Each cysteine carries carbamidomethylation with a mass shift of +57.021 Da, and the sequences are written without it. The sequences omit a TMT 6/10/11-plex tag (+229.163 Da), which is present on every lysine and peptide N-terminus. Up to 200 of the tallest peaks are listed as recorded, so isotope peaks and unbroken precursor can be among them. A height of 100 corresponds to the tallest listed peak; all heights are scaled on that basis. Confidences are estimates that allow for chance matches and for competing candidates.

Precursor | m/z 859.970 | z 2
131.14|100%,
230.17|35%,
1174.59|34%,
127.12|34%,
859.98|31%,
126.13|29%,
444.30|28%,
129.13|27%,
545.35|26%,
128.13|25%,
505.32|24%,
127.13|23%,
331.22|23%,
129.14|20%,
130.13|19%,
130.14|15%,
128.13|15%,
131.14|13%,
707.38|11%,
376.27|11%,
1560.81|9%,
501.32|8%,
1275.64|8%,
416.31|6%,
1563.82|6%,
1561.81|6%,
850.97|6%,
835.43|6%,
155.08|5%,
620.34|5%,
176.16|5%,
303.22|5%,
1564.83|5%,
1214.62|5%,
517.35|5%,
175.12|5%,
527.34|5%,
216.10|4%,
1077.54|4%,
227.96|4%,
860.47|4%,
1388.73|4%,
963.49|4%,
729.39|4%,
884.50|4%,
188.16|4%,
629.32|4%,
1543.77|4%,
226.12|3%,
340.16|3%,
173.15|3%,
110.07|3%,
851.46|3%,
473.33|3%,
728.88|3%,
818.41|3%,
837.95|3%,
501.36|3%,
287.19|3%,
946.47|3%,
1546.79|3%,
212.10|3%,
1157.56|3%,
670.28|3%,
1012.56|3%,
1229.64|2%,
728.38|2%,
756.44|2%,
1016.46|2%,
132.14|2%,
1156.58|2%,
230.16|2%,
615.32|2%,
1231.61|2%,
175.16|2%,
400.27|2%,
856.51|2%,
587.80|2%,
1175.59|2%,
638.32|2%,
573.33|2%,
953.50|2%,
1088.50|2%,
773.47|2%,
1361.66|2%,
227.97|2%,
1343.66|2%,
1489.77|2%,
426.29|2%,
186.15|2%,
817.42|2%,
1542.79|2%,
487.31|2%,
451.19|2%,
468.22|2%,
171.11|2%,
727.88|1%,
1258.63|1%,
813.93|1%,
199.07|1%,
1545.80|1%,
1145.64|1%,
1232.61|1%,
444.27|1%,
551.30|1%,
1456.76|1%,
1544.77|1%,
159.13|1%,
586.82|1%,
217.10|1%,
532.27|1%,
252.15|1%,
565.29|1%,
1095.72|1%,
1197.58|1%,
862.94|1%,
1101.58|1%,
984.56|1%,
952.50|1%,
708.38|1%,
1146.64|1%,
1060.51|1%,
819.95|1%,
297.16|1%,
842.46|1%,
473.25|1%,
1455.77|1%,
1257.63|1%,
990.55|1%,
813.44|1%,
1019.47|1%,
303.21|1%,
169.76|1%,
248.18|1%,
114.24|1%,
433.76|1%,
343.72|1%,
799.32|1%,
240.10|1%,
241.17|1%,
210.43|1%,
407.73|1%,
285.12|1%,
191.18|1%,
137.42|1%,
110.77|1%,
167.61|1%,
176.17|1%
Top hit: TLTPNQQSDEK
Certainty: very high
Alternatives: none in contention
Calculated mass: 1717.9252 Da
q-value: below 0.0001
Protein: Protein slender lobes (sle, Q8INM3)
Position in protein: 138-148
Protein's organism: Drosophila melanogaster
Observed mass: 1717.925 Da
Ions assigned: 126.13 = tag reporter; 127.12 = tag reporter; 127.13 = tag reporter; 128.13 = tag reporter; 128.13 = tag reporter; 129.13 = tag reporter; 129.14 = tag reporter; 130.13 = tag reporter; 130.14 = tag reporter; 131.14 = tag reporter; 131.14 = tag reporter; 132.14 = tag reporter isotope; 212.10 = int PN; 216.10 = int QS; 217.10 = int QS isotope; 230.17 = tag ion; 303.22 = a1+; 331.22 = b1+; 340.16 = int PNQ; 376.27 = y1+; 416.31 = a2+; 426.29 = b2-H2O+; 444.30 = b2+; 468.22 = int PNQQ; 473.25 = y6-H2O++; 487.31 = y2-H2O+; 505.32 = y2+; 517.35 = a3+; 527.34 = b3-H2O+; 545.35 = b3+; 587.80 = y8++; 620.34 = y3+; 629.32 = y9-H2O++; 638.32 = y9++; 670.28 = int PNQQSD; 707.38 = y4+; 708.38 = y4+ isotope; 756.44 = b5+; 817.42 = y5-H2O+; 818.41 = y5-NH3+; 835.43 = y5+; 850.97 = p-H2O++; 851.46 = p-NH3++; 856.51 = a6+; 884.50 = b6+; 946.47 = y6-NH3+; 963.49 = y6+; 984.56 = a7+; 1012.56 = b7+; 1060.51 = y7-NH3+; 1077.54 = y7+; 1156.58 = y8-H2O+; 1157.56 = y8-NH3+; 1174.59 = y8+; 1175.59 = y8+ isotope; 1197.58 = b9-NH3+; 1214.62 = b9+; 1257.63 = y9-H2O+; 1258.63 = y9-H2O+ isotope; 1275.64 = y9+; 1343.66 = b10+; 1388.73 = y10+

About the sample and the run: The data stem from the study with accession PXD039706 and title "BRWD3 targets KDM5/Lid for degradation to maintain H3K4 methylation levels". The analysed material came from Drosophila melanogaster. The sample: material: embryos; time: 18-24 h after egg laying; extract: anti-HA immunoprecipitation; mixed conditions: BRWD3-HA IP and Oregon-R control IP, 3 replicates each. The protein sample was treated with trypsin for digestion. Fragmentation by HCD; spectra measured on Orbitrap Fusion.